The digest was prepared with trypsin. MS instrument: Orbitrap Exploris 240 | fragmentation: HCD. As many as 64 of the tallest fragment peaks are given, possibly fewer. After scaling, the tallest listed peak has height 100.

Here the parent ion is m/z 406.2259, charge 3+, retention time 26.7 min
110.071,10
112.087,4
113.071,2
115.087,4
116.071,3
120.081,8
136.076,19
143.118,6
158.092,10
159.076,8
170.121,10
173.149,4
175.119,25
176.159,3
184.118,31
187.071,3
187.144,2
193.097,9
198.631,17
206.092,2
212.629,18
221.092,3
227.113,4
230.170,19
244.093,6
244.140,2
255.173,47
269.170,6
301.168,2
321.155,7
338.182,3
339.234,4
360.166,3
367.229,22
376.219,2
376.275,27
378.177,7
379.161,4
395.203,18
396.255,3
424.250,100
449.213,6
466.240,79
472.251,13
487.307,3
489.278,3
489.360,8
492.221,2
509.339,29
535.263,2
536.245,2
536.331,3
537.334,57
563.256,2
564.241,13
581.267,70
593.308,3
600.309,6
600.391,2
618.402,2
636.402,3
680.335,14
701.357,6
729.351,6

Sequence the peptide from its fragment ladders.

The 3+ precursor ion, m/z 406.2259, has neutral mass 1215.656 Da.

Here is the y series, read from the C-terminus and starting from water plus a proton (19.018):
y1 175.119: +156.101 = R
y2 338.182: +163.063 = Y
y3 395.203: +57.021 = G
y4 466.240: +71.037 = A
y5 581.267: +115.027 = a mass that would fit D
y6 680.335: +99.068 = V
Taking the last y ion from MH+ leaves 536.33 = a gap, left open

The b-ion series, read from the N-terminus, with a start of 1.007 (one proton):
b1 367.229: +366.222 = H with the terminal +229.16
b2 424.250: +57.021 = G
b3 537.334: +113.084 = L/I
b4 636.402: +99.068 = V

Putting the steps together: [TMT6plex]-HGLV{115.027}AGYR. This is not a full sequence. Leu and Ile weigh the same, so both are written L.

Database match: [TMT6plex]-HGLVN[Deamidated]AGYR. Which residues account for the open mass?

115.027: N[Deamidated], 115.027 by calculation
Calculated mass 1215.656 Da; observed 1215.656 Da.

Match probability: 0.99
Fragment ions: 424.250: b2; 466.240: y4; 581.267: y5; 537.334: b3; 184.118: b1++; 509.339: a3; 175.119: y1; 367.229: b1; 230.170: cleaved tag; 136.076: imm. Y; 395.203: y3; 212.629: b2++; 680.335: y6; 564.241: y5-NH3; 158.092: y1-NH3; 110.071: imm. H; 193.097: int GY-CO; 159.076: int N[Deamidated]A-CO; 378.177: y3-NH3; 321.155: y2-NH3; 244.093: int N[Deamidated]AG; 269.170: b3++; 449.213: y4-NH3; 339.234: a1; 112.087: imm. R-NH3; 221.092: int GY; 338.182: y2; 187.071: int N[Deamidated]A; 636.402: b4; 396.255: a2; 376.219: b5++